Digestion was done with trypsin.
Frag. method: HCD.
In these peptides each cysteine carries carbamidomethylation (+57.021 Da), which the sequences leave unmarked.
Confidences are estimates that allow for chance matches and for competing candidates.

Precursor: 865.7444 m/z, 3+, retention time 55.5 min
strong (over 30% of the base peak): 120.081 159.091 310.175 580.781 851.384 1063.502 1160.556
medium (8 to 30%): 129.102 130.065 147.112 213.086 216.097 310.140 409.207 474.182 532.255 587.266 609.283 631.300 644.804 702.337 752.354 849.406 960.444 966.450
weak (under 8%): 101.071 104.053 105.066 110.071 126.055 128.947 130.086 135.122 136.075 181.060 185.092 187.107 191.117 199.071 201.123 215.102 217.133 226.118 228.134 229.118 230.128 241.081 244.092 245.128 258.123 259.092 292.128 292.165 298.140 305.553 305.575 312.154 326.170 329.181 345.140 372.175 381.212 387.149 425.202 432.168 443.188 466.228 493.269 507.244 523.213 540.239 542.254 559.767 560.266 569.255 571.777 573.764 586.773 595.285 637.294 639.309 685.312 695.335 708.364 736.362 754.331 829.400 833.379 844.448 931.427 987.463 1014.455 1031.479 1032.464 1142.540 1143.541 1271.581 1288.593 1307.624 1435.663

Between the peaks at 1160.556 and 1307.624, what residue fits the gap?
Spacing 147.068 -> phenylalanine (F), residue mass 147.068.

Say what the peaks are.
immonium Q at 101.07, immonium M at 104.05, immonium F at 120.08, y1-H2O at 129.10, y1-NH3 at 130.09, immonium Y at 136.08, y1 at 147.11, immonium W at 159.09, PD-CO internal at 185.09, DV-CO internal at 187.11, b2-NH3 at 199.07, PD internal at 213.09, DV internal at 215.10, b2 at 216.10, FP-CO internal at 217.13, WA-CO internal at 230.13, EE-H2O internal at 241.08, FP internal at 245.13, WA internal at 258.12, EE internal at 259.09, y2-H2O at 292.17, PPD internal at 310.14, y2 at 310.18, PDV internal at 312.15, b3 at 345.14, EEI internal at 372.18, QEE internal at 387.15, PPDV internal at 409.21, y3 at 425.20, NMW internal at 432.17, PPDVG internal at 466.23, b4 at 474.18, y4-NH3 at 507.24, y10 2+ at 532.26, PDVGGN internal at 540.24, KNMW internal at 560.27, b5-H2O at 569.26, y11-H2O 2+ at 571.78, b9 2+ at 573.76, y11 2+ at 580.78, b5 at 587.27, b10 2+ at 609.28, b11 2+ at 644.80, y6 at 695.34, y7 at 752.35, b7 at 829.40, b8 at 960.44, y9 at 966.45, y10 at 1063.50, y11-H2O at 1142.54, y11-H2O iso1 at 1143.54, y11 at 1160.56, b11-NH3 at 1271.58, b11 at 1288.59, y12 at 1307.62, b12 at 1435.66

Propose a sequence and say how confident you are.
1. SQEEIKNMWAAFPPDVGGNVDYK - 99%

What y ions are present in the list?
y1, y2, y3, y6, y7, y9, y10, y11 and y12.